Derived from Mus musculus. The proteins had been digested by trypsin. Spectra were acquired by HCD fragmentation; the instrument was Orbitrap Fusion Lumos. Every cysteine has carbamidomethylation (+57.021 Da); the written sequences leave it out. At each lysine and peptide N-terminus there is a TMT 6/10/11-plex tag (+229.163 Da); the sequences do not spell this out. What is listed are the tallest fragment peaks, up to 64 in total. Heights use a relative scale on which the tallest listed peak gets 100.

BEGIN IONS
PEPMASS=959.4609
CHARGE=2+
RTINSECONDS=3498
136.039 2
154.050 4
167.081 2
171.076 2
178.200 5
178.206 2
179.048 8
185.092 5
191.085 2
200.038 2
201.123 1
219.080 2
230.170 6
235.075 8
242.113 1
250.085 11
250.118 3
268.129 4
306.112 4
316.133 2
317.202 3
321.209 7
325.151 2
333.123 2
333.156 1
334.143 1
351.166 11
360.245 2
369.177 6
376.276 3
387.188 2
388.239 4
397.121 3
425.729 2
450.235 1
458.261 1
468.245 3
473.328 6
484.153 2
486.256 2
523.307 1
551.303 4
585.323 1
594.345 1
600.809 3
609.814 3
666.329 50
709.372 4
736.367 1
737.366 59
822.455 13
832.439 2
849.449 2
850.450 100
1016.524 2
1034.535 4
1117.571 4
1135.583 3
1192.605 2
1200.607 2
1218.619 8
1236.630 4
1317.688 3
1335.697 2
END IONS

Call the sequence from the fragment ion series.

Given a precursor m/z of 959.4609 and a charge of 2+, the neutral mass equals 1916.907 Da.

From a start of water plus a proton (19.018), the y ions read from the C-terminal end:
y1 179.048: +160.030 = C(+57.02)
y2 250.085: +71.037 = A
y3 397.121: +147.036 = M(+15.99)
y4 484.153: +87.032 = S
Going from the last y ion to the whole peptide (MH+): 1433.76 = a stretch of undetermined residues

b series, reading in from the N-terminus, initial value a proton (1.007):
b1 317.202: +316.195 = S with the terminal +229.16
b2 388.239: +71.037 = A
b3 551.303: +163.064 = Y
b4 666.329: +115.026 = D
b5 737.366: +71.037 = A
b6 850.450: +113.084 = L/I
b8 1034.535: +184.085 = maybe P + S; order not shown
b9 1135.583: +101.048 = T
b10 1236.630: +101.047 = T
b11 1335.697: +99.067 = V

Given the precursor mass, the b ion at 1335.697 and the y ion at 484.153 break bonds that are 99.07 apart: V

Reading, N- to C-terminus: SAYDAL<gap 184.085>TTVVSM(+15.99)AC (unresolved stretches are given as masses). Mass does not tell L from I, so L stands for either.

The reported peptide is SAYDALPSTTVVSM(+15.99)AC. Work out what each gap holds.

PS weighs 184.085, for the gap of 184.085.
The whole peptide comes to 1916.906 Da, against 1916.907 measured.

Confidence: confident, 99%
Marked peaks:
850.45: b6
737.37: b5
666.33: b4
822.46: a6
250.09: y2
179.05: y1
235.08: int. SM(+15.99)
1218.62: b10-H2O
230.17: cleaved tag
185.09: int. PS
551.30: b3
1034.54: b8
388.24: b2
306.11: int. SM(+15.99)A
709.37: a5
1236.63: b10
1117.57: b9-H2O
317.20: b1
1135.58: b9
397.12: y3
1317.69: b11-H2O
832.44: b6-H2O
1335.70: b11
191.09: int. M(+15.99)A-CO
387.19: int. PSTT
484.15: y4
167.08: int. PS-H2O
219.08: int. M(+15.99)A
486.26: int. PSTTV
1016.52: b8-H2O
316.13: int. VSM(+15.99)-H2O
360.25: a2
333.12: y3-CH4SO
334.14: int. VSM(+15.99)
523.31: a3
201.12: int. TV
585.32: int. PSTTVV